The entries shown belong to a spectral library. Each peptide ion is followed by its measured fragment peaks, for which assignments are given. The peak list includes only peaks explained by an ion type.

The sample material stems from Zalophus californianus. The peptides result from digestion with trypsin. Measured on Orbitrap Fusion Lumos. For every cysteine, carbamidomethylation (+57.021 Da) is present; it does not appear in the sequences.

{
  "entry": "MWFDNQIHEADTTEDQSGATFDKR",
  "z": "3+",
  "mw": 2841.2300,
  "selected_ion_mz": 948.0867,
  "x": [159.091,175.118,267.108,290.132,303.214,318.127,418.240,453.171,465.195,496.744,505.203,666.356,794.414,822.326,881.446,954.417,992.476,1009.506,1124.529,1189.527,1236.536,1253.570,1263.061,1263.567,1272.546,1354.630,1387.578,1455.667,1641.719,1770.771,1907.818],
  "height": [0.32,0.31,0.09,1.00,0.95,0.44,0.07,0.09,0.07,0.08,0.09,0.21,0.48,0.07,0.60,0.18,0.24,0.36,0.36,0.08,0.07,0.18,0.12,0.22,0.09,0.13,0.08,0.15,0.14,0.09,0.11],
  "ion": ["imm(W)","y1","int. HE","a2","y2","b2","y3","int. HEAD","b3","y9-17^2+","int. FDNQ","y5","y7","b6","y8","y17^2+","y9-17","y9","y10","y21^2+","y11-17","y11","y22^2+","y22^2+ isotope","b10","y12","b11","y13","y15","y16","y17"]
}
Conf.: 99%

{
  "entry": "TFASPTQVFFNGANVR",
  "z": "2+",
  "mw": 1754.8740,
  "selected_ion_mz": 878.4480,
  "x": [175.119,221.129,249.124,309.157,320.162,327.168,407.195,426.235,516.292,630.334,777.403,924.472,1023.540,1151.596,1252.646,1349.699],
  "height": [0.18,1.00,0.73,0.21,0.30,0.31,0.12,0.12,0.18,0.30,0.42,0.97,0.39,0.24,0.13,0.46],
  "ion": ["y1","a2","b2","int. PTQ-18","b3","int. PTQ","b4","int. PTQV","y5","y6","y7","y8","y9","y10","y11","y12"]
}
Conf.: 99%

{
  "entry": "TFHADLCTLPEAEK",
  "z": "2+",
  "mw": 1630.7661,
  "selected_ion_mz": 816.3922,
  "x": [147.113,181.108,199.107,209.103,221.128,227.102,258.145,276.156,285.134,298.139,347.192,368.173,386.183,427.182,457.219,476.235,554.239,555.274,572.247,573.288,657.331,667.322,683.332,685.331,686.365,692.333,787.418,827.351,845.363,928.398,946.410,947.446,1041.477,1059.492,1060.521,1175.560,1246.594,1383.653],
  "height": [0.19,0.08,0.09,0.21,0.17,0.19,0.12,0.13,0.06,0.21,0.29,0.13,0.54,0.20,0.13,0.05,0.05,0.06,0.19,1.00,0.04,0.04,0.05,0.14,0.15,0.34,0.09,0.03,0.08,0.13,0.12,0.17,0.12,0.12,0.17,0.24,0.34,0.07],
  "ion": ["y1","int. HA-28","int. PE-28","int. HA","a2","int. PE","y2-18","y2","int. FH","int. PEA","y3","b3-18","b3","int. PEAE","b4","y4","b5-18","y5-18","b5","y5","a6","b6-18","y12-18^2+","b6","y6","y12^2+","y7","b7-18","b7","b8-18","b8","y8","b9-18","b9","y9","y10","y11","y12"]
}
Conf.: 99%